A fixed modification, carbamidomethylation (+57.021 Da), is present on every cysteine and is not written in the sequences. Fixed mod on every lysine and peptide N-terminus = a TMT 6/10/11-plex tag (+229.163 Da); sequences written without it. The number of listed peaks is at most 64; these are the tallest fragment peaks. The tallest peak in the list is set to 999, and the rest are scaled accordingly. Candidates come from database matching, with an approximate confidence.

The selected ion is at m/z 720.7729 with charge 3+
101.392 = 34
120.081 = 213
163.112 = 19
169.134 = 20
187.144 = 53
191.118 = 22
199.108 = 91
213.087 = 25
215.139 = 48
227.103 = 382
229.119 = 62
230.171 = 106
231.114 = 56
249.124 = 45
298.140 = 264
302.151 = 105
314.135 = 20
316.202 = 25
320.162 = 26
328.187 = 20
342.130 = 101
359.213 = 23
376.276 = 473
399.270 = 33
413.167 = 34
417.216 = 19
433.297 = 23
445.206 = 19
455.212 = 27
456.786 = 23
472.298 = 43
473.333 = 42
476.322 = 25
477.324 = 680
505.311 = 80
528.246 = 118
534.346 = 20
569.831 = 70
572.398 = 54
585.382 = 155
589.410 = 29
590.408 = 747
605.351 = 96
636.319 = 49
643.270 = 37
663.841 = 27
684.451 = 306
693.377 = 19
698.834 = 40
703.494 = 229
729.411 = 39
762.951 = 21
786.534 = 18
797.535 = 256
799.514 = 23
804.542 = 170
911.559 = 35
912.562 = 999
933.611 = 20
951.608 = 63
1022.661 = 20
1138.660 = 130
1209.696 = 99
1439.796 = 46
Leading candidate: ELLVLDPEAFTILTK
Match confidence: 0.99
Mods: only the fixed ones; Molecular formula: C96[13C]8H172N18[15N]2O28; Error: +5.1 ppm; Matched intensity: 85%; Bonds covered: 13 of 14; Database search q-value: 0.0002; Organism: Rattus norvegicus; Order taken from the database: P7-E8
Annotated peaks:
120.081 → imm(F)
187.144 → int(TI-CO)
199.108 → int(PE-CO)
213.087 → int(DP)
215.139 → int(TI)
227.103 → int(PE)
229.119 → int(LD)
230.171 → whole tag
231.114 → int(FT-H2O)
249.124 → int(FT)
298.140 → int(PEA)
302.151 → int(AFT-H2O)
320.162 → int(AFT)
328.187 → int(VLD)
342.130 → int(DPE)
359.213 → b1
376.276 → y1
413.167 → int(DPEA)
445.206 → int(PEAF)
455.212 → int(LDPE)
472.298 → b2
477.324 → y2
572.398 → y3-H2O
585.382 → b3
590.408 → y3
684.451 → b4
703.494 → y4
786.534 → y5-H2O
797.535 → b5
804.542 → y5
912.562 → b6
951.608 → y6
1138.660 → b8
1209.696 → b9
1439.796 → b11-H2O

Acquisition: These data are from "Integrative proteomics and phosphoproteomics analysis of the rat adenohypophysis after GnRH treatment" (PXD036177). Derived from Rattus norvegicus. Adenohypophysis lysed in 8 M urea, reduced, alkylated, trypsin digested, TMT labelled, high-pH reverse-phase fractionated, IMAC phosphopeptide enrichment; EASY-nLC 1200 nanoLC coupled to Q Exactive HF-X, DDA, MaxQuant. The protease used was trypsin. Fragmented by HCD.